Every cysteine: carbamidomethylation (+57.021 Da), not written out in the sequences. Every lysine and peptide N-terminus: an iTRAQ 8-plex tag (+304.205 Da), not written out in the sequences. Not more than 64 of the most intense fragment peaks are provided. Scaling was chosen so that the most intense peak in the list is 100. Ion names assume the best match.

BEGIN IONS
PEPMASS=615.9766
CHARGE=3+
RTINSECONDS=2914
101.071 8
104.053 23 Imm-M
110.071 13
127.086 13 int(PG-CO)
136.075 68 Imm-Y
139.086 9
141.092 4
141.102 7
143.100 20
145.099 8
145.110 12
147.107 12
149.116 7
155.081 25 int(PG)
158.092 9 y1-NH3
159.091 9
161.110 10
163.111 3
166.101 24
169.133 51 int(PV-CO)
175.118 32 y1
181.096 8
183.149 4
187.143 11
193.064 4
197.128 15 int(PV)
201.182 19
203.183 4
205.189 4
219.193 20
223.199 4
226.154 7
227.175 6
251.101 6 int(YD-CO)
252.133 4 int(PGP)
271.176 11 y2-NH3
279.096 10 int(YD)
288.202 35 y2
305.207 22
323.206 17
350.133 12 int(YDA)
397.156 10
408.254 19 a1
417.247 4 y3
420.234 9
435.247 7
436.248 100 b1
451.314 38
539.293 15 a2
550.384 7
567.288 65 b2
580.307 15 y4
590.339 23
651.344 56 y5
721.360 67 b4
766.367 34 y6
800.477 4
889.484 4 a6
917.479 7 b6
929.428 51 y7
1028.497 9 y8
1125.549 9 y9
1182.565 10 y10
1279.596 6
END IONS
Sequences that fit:
#1 MMPGPVYDAYELR, 0.99
Modified residues: only the fixed ones
Chemical formula: C76[13C]7H128N19[15N]O23S2
Monoisotopic mass: 1844.9108 Da
Mass error: -1.5 ppm
Protein: Annexin (B7U3W3)
Location: 86-98
Organism: Ctenopharyngodon idella
Termini: one end was not made by the enzyme

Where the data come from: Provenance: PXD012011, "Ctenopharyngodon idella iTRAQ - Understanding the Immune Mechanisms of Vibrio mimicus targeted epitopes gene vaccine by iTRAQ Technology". The biological material was derived from Ctenopharyngodon idella. Enzyme used for proteolysis: trypsin. Spectrometer: Q Exactive.